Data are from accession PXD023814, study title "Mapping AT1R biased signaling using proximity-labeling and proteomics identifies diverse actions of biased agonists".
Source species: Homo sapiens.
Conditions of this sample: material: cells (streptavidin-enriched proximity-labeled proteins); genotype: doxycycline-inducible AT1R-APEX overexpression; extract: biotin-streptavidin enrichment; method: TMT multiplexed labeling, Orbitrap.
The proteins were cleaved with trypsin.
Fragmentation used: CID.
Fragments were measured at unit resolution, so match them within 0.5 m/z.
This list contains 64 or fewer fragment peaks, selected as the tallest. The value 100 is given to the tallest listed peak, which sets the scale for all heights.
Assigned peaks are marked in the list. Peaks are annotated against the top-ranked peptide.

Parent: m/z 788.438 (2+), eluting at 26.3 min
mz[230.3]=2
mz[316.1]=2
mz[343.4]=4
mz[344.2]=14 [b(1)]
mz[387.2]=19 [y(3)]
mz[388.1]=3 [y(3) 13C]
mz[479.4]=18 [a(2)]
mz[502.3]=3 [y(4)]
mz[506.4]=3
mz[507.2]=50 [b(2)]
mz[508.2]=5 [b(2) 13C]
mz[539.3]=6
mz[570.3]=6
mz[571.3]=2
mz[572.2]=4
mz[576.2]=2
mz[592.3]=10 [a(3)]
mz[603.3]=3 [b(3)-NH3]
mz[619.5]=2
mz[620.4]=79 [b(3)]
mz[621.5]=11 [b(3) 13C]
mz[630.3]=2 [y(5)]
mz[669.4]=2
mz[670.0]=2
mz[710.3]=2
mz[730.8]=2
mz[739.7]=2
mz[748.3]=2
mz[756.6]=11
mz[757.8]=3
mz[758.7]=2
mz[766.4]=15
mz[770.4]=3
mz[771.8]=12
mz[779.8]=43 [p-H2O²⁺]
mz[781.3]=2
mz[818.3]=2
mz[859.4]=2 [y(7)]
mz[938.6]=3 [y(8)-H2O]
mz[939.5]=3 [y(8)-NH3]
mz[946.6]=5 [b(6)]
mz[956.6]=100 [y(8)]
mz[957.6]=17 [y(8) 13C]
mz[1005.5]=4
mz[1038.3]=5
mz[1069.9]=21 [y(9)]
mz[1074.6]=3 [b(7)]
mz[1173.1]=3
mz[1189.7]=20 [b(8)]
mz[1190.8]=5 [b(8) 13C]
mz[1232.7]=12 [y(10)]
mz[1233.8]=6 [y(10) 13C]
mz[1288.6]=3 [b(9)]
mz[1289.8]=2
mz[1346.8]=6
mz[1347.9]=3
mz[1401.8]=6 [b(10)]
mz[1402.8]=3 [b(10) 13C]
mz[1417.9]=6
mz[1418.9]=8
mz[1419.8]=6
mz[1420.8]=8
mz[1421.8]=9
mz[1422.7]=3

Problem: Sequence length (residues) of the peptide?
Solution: It has 11 residues.

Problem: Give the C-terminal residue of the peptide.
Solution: Arginine [R].

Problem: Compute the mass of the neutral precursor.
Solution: Neutral mass = 2 × (m/z − 1.00728) = 1574.861 Da.

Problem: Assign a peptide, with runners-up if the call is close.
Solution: (tmt)-NYIPTQQDVLR
Conf.: 0.99

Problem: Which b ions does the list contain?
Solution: b1, b2, b3, b6, b7, b8, b9 and b10.

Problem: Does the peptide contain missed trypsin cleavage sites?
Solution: None.

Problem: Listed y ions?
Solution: y3, y4, y5, y7, y8, y9 and y10.

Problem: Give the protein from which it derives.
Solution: Guanine nucleotide-binding protein G(i) subunit alpha-3 (GNAI3, P08754), residues 166 to 176; number of other genes with the same peptide: 1.